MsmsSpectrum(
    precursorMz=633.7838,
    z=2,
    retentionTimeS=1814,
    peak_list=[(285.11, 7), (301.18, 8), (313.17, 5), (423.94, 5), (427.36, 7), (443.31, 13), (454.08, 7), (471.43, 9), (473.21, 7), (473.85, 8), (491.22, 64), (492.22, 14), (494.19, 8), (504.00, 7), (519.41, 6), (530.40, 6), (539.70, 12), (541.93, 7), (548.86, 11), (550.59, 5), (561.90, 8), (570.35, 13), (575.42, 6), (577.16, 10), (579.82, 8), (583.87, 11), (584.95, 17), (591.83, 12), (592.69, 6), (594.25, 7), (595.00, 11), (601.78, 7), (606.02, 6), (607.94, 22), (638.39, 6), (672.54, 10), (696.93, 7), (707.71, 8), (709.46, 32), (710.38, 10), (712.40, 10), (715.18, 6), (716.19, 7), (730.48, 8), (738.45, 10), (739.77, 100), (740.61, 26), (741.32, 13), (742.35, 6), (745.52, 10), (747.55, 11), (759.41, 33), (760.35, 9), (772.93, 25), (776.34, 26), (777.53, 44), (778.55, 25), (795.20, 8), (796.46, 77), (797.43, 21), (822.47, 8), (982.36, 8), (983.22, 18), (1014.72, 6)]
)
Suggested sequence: LGNWSAM[Oxidation]PSC[Carbamidomethyl]K
Reliability: confident
Modified residues: oxidation on M7 and carbamidomethylation on C10 | Calculated monoisotopic mass: 1265.5533 Da | Matched intensity: 37% | Protein match: Beta-2-glycoprotein 1 (APOH, P02749) | Protein positions: 251-261 | Neutral mass: 1265.553 Da | Stretches of unproven order: L1-G2, P8-K11
Peak labels: 796.46 -> y7 | 491.22 -> y4 | 759.41 -> b7-NH3 | 709.46 -> y6 | 776.34 -> b7 | 797.43 -> y7 13C | 492.22 -> y4 13C | 443.31 -> a4 | 548.86 -> y9 2+ | 710.38 -> y6 13C | 760.35 -> b7-NH3 13C | 471.43 -> b4 | 982.36 -> y8 | 285.11 -> b3 | 473.21 -> y4-H2O | 638.39 -> y5 | 530.40 -> a5

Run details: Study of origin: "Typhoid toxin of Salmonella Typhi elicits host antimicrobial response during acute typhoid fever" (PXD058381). The biological source of the sample is Homo sapiens. Conditions of this sample: material: blood plasma, immunodepleted of 14 abundant proteins. Proteins were digested with trypsin. Fragmentation by CID; spectra measured on LTQ Orbitrap Elite. Fragment tolerance: 0.5 m/z.